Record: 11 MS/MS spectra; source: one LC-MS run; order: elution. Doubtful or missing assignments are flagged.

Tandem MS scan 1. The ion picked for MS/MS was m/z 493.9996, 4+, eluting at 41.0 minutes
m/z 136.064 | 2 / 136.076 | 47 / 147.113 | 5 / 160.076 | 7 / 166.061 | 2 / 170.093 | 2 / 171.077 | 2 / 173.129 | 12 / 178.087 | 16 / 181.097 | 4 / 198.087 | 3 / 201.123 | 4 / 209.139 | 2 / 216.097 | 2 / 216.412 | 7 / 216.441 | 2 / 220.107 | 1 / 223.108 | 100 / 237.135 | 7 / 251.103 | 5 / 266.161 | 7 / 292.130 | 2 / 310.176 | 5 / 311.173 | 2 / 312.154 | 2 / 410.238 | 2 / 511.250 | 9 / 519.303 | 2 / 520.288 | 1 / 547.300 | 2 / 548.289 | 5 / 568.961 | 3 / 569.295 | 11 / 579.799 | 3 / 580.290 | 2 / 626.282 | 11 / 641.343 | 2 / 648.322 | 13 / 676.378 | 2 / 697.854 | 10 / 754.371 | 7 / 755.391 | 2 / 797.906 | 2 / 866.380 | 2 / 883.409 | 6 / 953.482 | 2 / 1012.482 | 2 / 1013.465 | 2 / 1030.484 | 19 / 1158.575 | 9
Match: SYQSIVHKFEKDSNYK (confidence 99%)
PTMs: none | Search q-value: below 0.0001 | Observed mass: 1971.969 Da | Order taken from the database: S1-Y2, S4-I5, S13-N14
What each peak is: Y immonium (136.076), y1 (147.113), internal SI-CO (173.129), internal QS-H2O (198.087), internal SI (201.123), internal VH-CO (209.139), internal QS (216.097), a2 (223.108), internal VH (237.135), b2 (251.103), internal HK (266.161), internal YQ (292.130), y2 (310.176), y4 (511.250), y9^2 (579.799), y5 (626.282), y10^2 (648.322), y11^2 (697.854), y6 (754.371), y13^2 (797.906), y7-NH3 (866.380), y7 (883.409), y8-H2O (1012.482), y8-NH3 (1013.465), y8 (1030.484), y9 (1158.575)

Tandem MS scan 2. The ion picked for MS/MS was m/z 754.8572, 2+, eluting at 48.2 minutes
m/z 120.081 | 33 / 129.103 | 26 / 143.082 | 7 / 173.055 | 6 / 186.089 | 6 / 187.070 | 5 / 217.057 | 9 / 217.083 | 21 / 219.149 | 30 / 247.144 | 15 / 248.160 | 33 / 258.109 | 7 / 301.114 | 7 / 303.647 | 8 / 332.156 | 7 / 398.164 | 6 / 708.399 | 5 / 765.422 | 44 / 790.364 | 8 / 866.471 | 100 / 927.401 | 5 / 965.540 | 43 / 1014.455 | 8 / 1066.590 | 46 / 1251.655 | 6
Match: VFTFSHTYYDTK (confidence 90%)
PTMs: none | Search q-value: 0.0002 | Observed mass: 1507.700 Da | Order taken from the database: V1-F2, T3-F4, S5-H6, T7-D10, T11-K12
What each peak is: F immonium (120.081), y1-H2O (129.103), a2 (219.149), b2 (247.144), y2 (248.160), y6 (790.364), y8 (1014.455)
Another precursor seems to contribute: AADGQTVTGGSILYR, 2+, precursor 754.89. Ions: b2 (143.082), b3 (258.109), y6 (708.399), y7 (765.422), y8 (866.471), y9 (965.540), y10 (1066.590)

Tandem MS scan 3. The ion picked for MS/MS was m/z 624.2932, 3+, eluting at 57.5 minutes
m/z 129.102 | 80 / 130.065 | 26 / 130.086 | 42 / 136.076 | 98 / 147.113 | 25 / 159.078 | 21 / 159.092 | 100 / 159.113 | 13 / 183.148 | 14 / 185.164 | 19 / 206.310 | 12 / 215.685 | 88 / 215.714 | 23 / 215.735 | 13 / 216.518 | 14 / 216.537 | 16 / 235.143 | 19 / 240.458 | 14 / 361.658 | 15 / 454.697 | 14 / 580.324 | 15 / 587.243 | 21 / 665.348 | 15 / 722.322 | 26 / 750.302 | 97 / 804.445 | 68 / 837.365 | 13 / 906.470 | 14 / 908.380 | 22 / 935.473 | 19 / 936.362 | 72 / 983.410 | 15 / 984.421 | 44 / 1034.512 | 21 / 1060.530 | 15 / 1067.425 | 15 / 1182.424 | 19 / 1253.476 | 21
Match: DAERDYWMDAKETLK (confidence 90%)
PTMs: none | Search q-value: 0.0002 | Observed mass: 1869.858 Da | Order taken from the database: D1-D5, D9-A10, K11-L14
What each peak is: y1-H2O (129.102), y1-NH3 (130.086), Y immonium (136.076), y1 (147.113), a2 (159.078), W immonium (159.092), b5 (587.243), b6 (750.302), y7 (804.445), y8 (935.473), b8 (1067.425), b10 (1253.476)

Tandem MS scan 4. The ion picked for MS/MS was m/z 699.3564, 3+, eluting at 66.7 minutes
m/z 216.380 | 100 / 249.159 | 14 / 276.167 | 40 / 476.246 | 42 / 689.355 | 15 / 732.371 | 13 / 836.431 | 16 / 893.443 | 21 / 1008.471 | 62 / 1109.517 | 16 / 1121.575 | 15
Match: FDNKAVGLAATDGFNVAETR (confidence 90%)
PTMs: none | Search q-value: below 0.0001 | Observed mass: 2095.047 Da | Order taken from the database: F1-G7, L8-A10, N15-V16, A17-E18, T19-R20
What each peak is: y2 (276.167), y4 (476.246), y6 (689.355), b7 (732.371), y7 (836.431), y8 (893.443), y9 (1008.471), y10 (1109.517)

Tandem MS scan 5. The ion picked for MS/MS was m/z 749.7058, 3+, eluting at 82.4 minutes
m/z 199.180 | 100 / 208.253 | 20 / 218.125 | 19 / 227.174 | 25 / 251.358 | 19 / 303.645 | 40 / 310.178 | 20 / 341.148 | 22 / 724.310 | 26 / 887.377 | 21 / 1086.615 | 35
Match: LLETQLEYIEKYPDSDYK (confidence 60%)
Observed mass: 2246.096 Da
What each peak is: a2 (199.180), b2 (227.174), y2 (310.178), y6 (724.310), y7 (887.377)

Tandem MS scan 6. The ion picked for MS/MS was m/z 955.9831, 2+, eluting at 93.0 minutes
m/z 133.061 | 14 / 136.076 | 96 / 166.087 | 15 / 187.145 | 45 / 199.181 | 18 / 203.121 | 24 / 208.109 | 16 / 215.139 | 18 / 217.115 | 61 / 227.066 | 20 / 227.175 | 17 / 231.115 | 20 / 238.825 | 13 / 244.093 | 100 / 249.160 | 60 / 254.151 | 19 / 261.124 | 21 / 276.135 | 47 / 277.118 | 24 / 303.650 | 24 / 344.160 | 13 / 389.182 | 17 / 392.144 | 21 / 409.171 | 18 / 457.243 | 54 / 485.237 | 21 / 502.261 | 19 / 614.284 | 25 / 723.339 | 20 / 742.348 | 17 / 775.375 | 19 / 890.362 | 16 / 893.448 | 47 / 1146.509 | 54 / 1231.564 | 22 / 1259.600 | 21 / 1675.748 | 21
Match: QPYIEEM(+15.99)KQLLIDQF (confidence 90%)
PTMs: oxidation on M7 | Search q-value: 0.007 | Observed mass: 1909.952 Da | Order taken from the database: Q1-Y3, E5-I12, D13-Q14
What each peak is: Y immonium (136.076), y1 (166.087), b2-H2O (208.109), y2-H2O (276.135), y2-NH3 (277.118), b3 (389.182), y3-NH3 (392.144), y3 (409.171), b4-NH3 (485.237), b4 (502.261), b5-NH3 (614.284), b6-H2O (742.348), b7-NH3 (890.362), b9-NH3 (1146.509), b10-NH3 (1259.600)

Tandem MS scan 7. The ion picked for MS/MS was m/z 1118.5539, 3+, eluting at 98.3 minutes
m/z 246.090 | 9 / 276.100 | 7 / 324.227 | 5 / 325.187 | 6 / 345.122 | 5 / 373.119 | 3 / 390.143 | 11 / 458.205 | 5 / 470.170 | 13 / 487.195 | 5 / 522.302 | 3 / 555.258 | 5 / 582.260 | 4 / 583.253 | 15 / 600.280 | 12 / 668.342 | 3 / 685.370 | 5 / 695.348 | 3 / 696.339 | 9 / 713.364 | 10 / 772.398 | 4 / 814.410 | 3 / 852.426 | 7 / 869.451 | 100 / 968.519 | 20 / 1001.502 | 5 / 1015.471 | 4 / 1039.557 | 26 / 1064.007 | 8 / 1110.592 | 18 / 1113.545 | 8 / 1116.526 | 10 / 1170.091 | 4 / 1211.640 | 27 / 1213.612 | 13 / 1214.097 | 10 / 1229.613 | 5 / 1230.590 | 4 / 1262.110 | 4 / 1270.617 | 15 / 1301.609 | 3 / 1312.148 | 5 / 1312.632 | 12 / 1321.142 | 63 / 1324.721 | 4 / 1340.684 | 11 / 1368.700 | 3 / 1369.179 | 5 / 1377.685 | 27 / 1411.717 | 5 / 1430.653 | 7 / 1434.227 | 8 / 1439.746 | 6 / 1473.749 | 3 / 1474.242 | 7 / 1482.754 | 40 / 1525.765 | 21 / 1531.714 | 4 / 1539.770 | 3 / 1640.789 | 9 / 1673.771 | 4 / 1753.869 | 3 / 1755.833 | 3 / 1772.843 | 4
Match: SGMNPLITNSLVNRTDDNAETAAVPSYSFIR (confidence 99%)
PTMs: none | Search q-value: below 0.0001 | Observed mass: 3352.640 Da | Order taken from the database: S1-M3, N9-S10, N13-D16, S28-R31
What each peak is: internal MN (246.090), b3 (276.100), internal PLI (324.227), internal NPL (325.187), b4-NH3 (373.119), b4 (390.143), b5-NH3 (470.170), b5 (487.195), y4 (522.302), b6-NH3 (583.253), b6 (600.280), y5-NH3 (668.342), y5 (685.370), b7-H2O (695.348), b7-NH3 (696.339), b7 (713.364), y6 (772.398), b8 (814.410), y7-NH3 (852.426), y7 (869.451), y8 (968.519), y9 (1039.557), y19^2 (1064.007), y10 (1110.592), y20^2 (1113.545), y21^2 (1170.091), y11 (1211.640), y23-NH3^2 (1262.110), y23^2 (1270.617), y24-H2O^2 (1312.148), y24-NH3^2 (1312.632), y24^2 (1321.142), y12 (1340.684), y25-NH3^2 (1369.179), y25^2 (1377.685), y13 (1411.717), y26^2 (1434.227), y27-H2O^2 (1473.749), y27-NH3^2 (1474.242), y27^2 (1482.754), y14 (1525.765), y28^2 (1539.770), y15 (1640.789)

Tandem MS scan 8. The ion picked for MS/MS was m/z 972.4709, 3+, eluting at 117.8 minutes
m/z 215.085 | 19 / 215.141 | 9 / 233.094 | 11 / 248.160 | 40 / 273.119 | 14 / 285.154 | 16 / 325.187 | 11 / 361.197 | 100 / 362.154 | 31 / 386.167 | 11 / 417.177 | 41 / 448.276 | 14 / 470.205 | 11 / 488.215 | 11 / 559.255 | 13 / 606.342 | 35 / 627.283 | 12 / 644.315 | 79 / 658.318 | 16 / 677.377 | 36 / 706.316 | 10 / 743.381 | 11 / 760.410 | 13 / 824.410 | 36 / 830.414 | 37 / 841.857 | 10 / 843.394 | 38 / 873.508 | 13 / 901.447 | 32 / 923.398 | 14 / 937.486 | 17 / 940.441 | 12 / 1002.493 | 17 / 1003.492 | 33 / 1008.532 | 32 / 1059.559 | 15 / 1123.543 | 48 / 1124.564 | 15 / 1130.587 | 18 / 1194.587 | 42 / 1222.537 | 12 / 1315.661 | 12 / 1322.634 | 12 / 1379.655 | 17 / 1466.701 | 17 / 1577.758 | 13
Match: MTFPGFDAAVNAVQSGQADALM(+15.99)AGTTVTK (confidence 90%)
PTMs: oxidation on M22 | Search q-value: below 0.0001 | Observed mass: 2914.391 Da | Order taken from the database: M1-T2, F3-A12, V13-Q14, G24-T25, T26-V27, T28-K29
What each peak is: b2-H2O (215.085), b2 (233.094), y2 (248.160), internal QSG (273.119), internal AVN (285.154), b3-H2O (362.154), internal QADA (386.167), y4 (448.276), y6 (606.342), y7 (677.377), y8-CH4SO (760.410), y8 (824.410), y9 (937.486), y10 (1008.532), y11-CH4SO (1059.559), y11 (1123.543), y12 (1194.587), b12 (1222.537), y13 (1322.634), y14 (1379.655), y15 (1466.701), y16-NH3 (1577.758)

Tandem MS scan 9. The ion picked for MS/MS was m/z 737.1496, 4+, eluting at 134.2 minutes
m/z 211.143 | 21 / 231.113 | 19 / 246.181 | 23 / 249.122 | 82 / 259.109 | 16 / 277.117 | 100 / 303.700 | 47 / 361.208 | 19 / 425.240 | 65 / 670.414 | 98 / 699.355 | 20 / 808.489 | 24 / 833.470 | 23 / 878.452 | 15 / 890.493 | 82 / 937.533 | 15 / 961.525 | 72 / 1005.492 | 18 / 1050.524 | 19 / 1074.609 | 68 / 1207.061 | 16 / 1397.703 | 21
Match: EFVPAVEKGLIESMANGVLAGYPIVDVK (confidence 90%)
PTMs: none | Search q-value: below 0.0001 | Observed mass: 2944.569 Da | Order taken from the database: E1-F2, V3-V18, P23-V25, V27-K28
What each peak is: internal PI (211.143), y2 (246.181), a2 (249.122), b2-H2O (259.109), b2 (277.117), y3 (361.208), internal PIVD (425.240), y6 (670.414), y7 (833.470), y8 (890.493), y9 (961.525), y10 (1074.609)

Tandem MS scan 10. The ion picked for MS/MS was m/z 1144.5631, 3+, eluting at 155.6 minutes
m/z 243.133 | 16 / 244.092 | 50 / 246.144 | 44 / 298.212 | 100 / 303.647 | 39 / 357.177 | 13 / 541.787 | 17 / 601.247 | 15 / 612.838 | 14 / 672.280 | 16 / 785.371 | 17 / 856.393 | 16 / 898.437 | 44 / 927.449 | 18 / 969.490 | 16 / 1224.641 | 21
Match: ILAIEDQDLAAALADFAEEQGKIAEESTNELN (confidence 60%)
Observed mass: 3430.667 Da
What each peak is: internal IE (243.133), internal DQ (244.092), y2 (246.144), b3 (298.212), y3-H2O (357.177), b8 (898.437), b12 (1224.641)

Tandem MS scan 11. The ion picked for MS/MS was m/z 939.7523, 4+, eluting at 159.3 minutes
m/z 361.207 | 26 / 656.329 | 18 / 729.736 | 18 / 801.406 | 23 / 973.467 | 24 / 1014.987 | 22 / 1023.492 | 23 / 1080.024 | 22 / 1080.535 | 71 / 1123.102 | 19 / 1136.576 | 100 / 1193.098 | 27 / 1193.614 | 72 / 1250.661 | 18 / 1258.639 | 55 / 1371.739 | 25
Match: RGNYAIEGINELRDEVDTLLIISNNNLLEIVDK (confidence 60%)
Observed mass: 3754.980 Da
What each peak is: y3 (361.207), b14^2 (801.406), b18-NH3^2 (1014.987), b18^2 (1023.492), b19^2 (1080.024), b20^2 (1136.576), b21^2 (1193.098), y11 (1258.639), y12 (1371.739)

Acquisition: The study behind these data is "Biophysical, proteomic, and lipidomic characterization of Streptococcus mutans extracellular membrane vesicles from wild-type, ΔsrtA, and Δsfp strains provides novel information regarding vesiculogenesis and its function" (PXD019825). Species of origin: Streptococcus mutans serotype C. The sample: material: cytoplasmic membrane; medium: Terleckyj defined medium; genotype: sfp deletion. The proteins were cleaved with trypsin. These spectra were measured on Q Exactive HF.